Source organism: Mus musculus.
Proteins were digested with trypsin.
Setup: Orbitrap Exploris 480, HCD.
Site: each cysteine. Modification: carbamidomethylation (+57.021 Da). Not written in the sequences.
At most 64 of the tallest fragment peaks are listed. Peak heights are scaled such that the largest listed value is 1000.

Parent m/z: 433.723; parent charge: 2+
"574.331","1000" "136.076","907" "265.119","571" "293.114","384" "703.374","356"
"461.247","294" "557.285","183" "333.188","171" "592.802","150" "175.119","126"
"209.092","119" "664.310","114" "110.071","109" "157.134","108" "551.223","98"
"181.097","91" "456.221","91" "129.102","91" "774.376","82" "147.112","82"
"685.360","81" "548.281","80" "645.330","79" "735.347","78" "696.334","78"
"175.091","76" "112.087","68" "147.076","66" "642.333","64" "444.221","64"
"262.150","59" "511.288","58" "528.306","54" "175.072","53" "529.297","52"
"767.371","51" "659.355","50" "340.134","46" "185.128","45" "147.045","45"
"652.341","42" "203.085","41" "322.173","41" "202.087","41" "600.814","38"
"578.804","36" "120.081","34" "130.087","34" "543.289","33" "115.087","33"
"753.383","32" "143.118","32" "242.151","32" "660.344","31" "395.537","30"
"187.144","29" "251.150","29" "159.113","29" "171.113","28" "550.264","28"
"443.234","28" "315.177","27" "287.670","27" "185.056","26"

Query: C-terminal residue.
R (arginine).

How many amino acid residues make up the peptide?
The peptide has 7 residues.

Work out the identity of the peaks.
574.331 y5
136.076 immonium Y
265.119 a2
293.114 b2
703.374 y6
461.247 y4
333.188 y3
175.119 y1
685.360 y6-H2O
112.087 immonium R-NH3
444.221 y4-NH3
262.150 y2
242.151 int LQ
443.234 y4-H2O
315.177 y3-H2O
287.670 y5 2+

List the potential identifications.
- YELQASR, probability 99%

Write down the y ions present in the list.
y1, y2, y3, y4, y5 and y6.

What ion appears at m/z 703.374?
m/z 703.374, ion y6, the last 6 residues (ELQASR), charge 1+.